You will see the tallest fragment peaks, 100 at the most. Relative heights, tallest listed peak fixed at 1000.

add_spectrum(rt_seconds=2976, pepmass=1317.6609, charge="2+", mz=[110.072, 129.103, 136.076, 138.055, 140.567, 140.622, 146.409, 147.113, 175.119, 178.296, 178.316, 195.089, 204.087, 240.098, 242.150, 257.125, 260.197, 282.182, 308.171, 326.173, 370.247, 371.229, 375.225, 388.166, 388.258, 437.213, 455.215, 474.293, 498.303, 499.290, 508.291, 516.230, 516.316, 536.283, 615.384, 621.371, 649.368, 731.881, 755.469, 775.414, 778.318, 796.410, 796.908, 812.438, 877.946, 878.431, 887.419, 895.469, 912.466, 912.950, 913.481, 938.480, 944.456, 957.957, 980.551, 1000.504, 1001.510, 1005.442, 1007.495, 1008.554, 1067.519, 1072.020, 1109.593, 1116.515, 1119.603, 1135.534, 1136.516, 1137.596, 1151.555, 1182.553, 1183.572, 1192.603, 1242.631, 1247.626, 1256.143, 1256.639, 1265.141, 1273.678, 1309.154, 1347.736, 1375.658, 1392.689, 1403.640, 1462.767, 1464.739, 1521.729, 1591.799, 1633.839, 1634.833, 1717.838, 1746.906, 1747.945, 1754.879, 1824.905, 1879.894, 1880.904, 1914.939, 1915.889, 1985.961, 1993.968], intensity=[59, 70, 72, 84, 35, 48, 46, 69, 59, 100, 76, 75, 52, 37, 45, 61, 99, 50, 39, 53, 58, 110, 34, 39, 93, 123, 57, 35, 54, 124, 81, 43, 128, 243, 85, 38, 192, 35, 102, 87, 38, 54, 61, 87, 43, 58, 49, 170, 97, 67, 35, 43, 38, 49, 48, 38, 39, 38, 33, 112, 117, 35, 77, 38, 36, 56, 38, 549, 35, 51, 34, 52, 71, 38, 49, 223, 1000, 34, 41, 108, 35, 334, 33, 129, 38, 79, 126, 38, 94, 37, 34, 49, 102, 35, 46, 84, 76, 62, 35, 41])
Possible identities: unassigned

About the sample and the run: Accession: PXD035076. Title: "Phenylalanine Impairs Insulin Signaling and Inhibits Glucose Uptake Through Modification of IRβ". The sample was prepared from Homo sapiens. Experimental condition: strain: HepG2; material: cells; genotype: ectopic expression of FLAG-tagged insulin receptor; extract: anti-FLAG immunoprecipitation of insulin receptor, on-bead trypsin digest. Digestion: trypsin. Tandem mass spectra were obtained on Orbitrap Fusion Lumos by means of HCD fragmentation.